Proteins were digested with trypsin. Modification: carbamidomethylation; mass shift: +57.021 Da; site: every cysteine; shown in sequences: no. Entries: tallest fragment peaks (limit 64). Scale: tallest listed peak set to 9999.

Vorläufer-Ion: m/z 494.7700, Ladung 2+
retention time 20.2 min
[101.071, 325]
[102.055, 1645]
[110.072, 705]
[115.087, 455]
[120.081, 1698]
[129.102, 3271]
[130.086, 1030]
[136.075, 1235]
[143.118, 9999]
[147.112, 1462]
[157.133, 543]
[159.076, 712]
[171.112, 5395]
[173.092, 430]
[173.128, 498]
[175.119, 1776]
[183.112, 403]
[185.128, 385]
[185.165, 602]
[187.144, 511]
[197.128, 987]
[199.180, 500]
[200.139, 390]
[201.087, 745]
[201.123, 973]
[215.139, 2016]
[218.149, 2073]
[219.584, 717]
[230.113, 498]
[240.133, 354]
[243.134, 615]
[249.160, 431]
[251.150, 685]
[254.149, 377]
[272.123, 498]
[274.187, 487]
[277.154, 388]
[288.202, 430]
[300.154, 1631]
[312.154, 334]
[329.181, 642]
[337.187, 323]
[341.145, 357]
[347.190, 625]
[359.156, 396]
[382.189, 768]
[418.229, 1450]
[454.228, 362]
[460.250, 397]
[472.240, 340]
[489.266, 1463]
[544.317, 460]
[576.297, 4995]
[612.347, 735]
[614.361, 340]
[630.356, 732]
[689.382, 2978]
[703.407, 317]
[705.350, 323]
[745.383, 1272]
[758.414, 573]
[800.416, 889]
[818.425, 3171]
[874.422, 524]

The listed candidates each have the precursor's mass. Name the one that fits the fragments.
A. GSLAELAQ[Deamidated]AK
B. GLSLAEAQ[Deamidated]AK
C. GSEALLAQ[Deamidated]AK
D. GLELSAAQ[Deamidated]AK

D
Compare the matched b and y ions: 5 for A, 6 for B, 4 for C and 10 for D.

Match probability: 0.99
Peak annotations:
* 143.118 = a2
* 171.112 = b2
* 576.297 = y6
* 129.102 = y1-H2O
* 818.425 = y8
* 689.382 = y7
* 218.149 = y2
* 215.139 = int LE-CO
* 102.055 = imm. E
* 300.154 = b3
* 489.266 = y5
* 147.112 = y1
* 418.229 = y4
* 130.086 = y1-NH3
* 201.123 = y2-NH3
* 800.416 = y8-H2O
* 201.087 = int AQ[Deamidated]
* 159.076 = int SA
* 329.181 = y3-H2O
* 347.190 = y3
* 243.134 = int LE
* 230.113 = int SAA
* 272.123 = int AAQ[Deamidated]
* 173.092 = int AQ[Deamidated]-CO
* 359.156 = int SAAQ[Deamidated]
* 200.139 = y2-H2O
* 472.240 = y5-NH3